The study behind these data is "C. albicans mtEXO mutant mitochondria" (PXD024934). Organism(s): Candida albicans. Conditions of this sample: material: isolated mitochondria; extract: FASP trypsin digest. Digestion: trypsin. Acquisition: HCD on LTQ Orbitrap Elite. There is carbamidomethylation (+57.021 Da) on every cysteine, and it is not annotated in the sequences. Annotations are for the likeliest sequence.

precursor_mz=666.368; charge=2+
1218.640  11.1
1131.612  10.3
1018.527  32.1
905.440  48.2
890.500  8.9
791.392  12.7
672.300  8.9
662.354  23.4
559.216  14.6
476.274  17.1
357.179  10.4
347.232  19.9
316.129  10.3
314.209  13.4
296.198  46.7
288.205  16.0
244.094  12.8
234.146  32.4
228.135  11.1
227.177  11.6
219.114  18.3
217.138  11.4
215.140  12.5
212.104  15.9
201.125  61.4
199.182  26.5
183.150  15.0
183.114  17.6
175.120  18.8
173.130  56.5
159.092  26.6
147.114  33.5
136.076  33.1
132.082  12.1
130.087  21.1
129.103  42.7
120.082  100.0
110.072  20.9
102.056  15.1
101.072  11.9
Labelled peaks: 102.056 [Imm-E] | 129.103 [y1-H2O] | 130.087 [y1-NH3] | 147.114 [y1] | 159.092 [Imm-W] | 173.130 [a2] | 183.114 [b2-H2O] | 199.182 [internal LL-CO] | 201.125 [b2] | 227.177 [internal LL] | 228.135 [internal LN] | 234.146 [y2] | 244.094 [internal NE] | 296.198 [b3-H2O] | 314.209 [b3] | 316.129 [internal EW] | 347.232 [y3] | 357.179 [internal LNE] | 476.274 [y4] | 559.216 [internal NEWE] | 662.354 [y5] | 791.392 [y6] | 905.440 [y7] | 1018.527 [y8] | 1131.612 [y9] | 1218.640 [y10]
Peptide candidates:
  LSLLNEWEISK [very strong]
Mods: none
Calculated monoisotopic mass: 1330.7133 Da
Backbone bonds with an ion: 10 of 10
Protein match: Uncharacterized protein (CAALFM_C102490CA, Q5AIB5)
Protein positions: 640-650
Taxon: Candida albicans